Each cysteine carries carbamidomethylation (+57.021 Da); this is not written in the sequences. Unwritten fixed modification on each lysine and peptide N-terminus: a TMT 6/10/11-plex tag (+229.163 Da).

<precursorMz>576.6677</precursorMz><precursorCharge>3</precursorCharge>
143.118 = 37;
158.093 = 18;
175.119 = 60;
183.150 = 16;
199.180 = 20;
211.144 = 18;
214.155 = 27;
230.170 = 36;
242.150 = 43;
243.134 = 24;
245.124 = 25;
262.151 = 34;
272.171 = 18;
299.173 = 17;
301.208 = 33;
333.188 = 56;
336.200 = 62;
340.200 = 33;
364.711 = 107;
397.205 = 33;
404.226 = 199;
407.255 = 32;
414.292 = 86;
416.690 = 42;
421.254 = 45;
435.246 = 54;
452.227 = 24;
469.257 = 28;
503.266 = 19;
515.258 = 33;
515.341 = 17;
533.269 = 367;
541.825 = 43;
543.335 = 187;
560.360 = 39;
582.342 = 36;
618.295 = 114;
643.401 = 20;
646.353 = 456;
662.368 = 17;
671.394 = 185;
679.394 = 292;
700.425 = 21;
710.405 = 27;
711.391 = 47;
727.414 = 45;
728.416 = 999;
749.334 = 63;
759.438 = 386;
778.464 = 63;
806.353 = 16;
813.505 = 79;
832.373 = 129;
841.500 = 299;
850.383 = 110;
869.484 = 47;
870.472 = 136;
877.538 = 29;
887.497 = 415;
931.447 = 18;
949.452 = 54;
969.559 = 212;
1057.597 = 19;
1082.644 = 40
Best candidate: ALEQGIQLLEAASR [99%]
Modifications: only the fixed ones | Chemical formula: C72[13C]4H131N20[15N]O24 | Error: +1.9 ppm | Intensity explained: 75% | Bond coverage: 13 of 13 | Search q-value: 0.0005 | Observed mass: 1726.981 Da | Stretches of unproven order: none
Assignments: {"y1": 175.119, "y2": 262.151, "y3": 333.188, "y4": 404.226, "y5": 533.269, "y6": 646.353, "y7": 759.438, "y8": 887.497, "y10": 1057.597, "b1": 301.208, "b2": 414.292, "b3": 543.335, "b4": 671.394, "b5": 728.416, "b6": 841.500, "b7": 969.559, "b8": 1082.644, "y1-17": 158.093, "y2-17": 245.124, "y5-18": 515.258, "y8-18": 869.484, "y8-17": 870.472, "y8-18^2": 435.246, "b5-18": 710.405, "b5-17": 711.391, "a3": 515.341, "a4": 643.401, "a5": 700.425, "a6": 813.505, "internal IQ-28": 214.155, "internal IQ": 242.150, "internal LE": 243.134, "internal QGI": 299.173, "tag ion": 230.170}
Probable co-eluting peptide: ASDDMTVVPLFFR [z=3] - y3 469.257, b3 503.266, y4 582.342, b4 618.295, y5 679.394, b5 749.334, y6 778.464, b6 850.383, b7 949.452

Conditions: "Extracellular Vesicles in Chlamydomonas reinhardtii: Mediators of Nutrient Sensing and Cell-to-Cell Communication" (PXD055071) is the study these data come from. The sample was sourced from Chlamydomonas reinhardtii. The study examines extracellular vesicles released by the green microalga Chlamydomonas reinhardtii at different growth stages and under nitrogen depletion. EV proteomes were compared across logarithmic growth, nitrogen depletion and plateau (stationary) stage cultures, each in triplicate. Conditions of this sample: material: extracellular vesicles from culture medium. Proteins were subjected to digestion with trypsin. Peptides were fragmented with HCD and the spectra were recorded on Orbitrap Fusion.